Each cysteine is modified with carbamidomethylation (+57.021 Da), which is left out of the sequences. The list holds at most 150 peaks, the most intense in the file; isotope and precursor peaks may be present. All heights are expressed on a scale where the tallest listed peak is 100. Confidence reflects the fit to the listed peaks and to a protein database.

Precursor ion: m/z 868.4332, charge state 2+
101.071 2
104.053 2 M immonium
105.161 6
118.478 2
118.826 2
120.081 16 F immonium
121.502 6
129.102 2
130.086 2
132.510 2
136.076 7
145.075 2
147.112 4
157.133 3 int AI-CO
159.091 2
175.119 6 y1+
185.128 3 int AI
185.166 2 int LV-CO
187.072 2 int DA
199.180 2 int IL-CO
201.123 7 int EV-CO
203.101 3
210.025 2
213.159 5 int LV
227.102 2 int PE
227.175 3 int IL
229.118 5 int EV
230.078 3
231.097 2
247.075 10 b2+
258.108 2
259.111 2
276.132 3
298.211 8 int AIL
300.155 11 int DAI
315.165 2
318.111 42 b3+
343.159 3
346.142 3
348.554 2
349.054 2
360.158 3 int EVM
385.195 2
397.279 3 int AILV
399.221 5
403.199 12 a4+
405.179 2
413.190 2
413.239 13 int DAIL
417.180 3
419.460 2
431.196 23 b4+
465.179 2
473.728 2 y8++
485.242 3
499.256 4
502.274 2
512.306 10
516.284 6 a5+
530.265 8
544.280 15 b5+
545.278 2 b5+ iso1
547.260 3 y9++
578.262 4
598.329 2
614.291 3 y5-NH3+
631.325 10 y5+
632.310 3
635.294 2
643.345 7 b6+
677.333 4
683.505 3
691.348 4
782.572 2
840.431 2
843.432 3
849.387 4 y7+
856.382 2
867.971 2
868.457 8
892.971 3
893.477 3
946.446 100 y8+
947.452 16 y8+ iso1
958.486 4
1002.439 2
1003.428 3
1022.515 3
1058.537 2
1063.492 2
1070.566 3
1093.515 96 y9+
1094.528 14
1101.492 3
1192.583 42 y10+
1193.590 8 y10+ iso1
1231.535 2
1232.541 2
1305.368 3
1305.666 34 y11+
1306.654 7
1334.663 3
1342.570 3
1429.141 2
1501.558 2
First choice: MDAILVFPSMPEVMR [0.99]
Modifications: none
Molecular formula: C77H126N18O21S3
Calculated monoisotopic mass: 1734.8507 Da
Intensity explained: 71%
Protein's organism: Marchantia polymorpha

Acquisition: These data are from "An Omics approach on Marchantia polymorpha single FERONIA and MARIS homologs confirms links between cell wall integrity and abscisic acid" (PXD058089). This sample is of Marchantia polymorpha origin. Thalli with rhizoids ground, urea/DTT extraction, chloroform-methanol precipitation, trypsin digest; pooled library SCX StageTip fractionation; EASY-nLC 1200 C18 nanoLC, Q Exactive Plus, data-dependent Top15 HCD. Proteolysis was carried out with trypsin. The measurements used Q Exactive Plus as the mass spectrometer and HCD for fragmentation.